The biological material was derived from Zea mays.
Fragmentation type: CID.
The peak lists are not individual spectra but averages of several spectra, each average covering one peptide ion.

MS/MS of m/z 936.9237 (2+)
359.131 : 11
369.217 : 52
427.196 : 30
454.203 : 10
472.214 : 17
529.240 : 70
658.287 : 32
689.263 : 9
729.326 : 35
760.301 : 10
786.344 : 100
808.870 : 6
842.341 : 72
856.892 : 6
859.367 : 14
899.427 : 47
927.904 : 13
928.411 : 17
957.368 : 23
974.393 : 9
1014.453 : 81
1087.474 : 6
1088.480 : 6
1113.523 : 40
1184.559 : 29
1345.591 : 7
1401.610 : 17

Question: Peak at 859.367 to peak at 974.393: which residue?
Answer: Gap 115.026: aspartate (D), residue mass 115.027.

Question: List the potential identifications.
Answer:
1) C(cam)PTLGC(cam)AVDLGAEC(cam)PPR | 0.99

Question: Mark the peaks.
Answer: y3 = 369.217 | y5 = 658.287 | y6 = 729.326 | y7 = 786.344 | y8 = 899.427 | y9 = 1014.453 | y10 = 1113.523 | y11 = 1184.559 | y13 = 1401.610 | y16^2 = 856.892 | b3 = 359.131 | b4 = 472.214 | b5 = 529.240 | b6 = 689.263 | b7 = 760.301 | b8 = 859.367 | b9 = 974.393 | b10 = 1087.474 | b4-H2O = 454.203 | parent-H2O^2 = 927.904 | parent-H2O^2 isotope = 928.411 | b10 isotope = 1088.480

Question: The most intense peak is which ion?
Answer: The peak at m/z 786.344 comes from y7, that is, the last 7 residues (GAECPPR), charge 1+.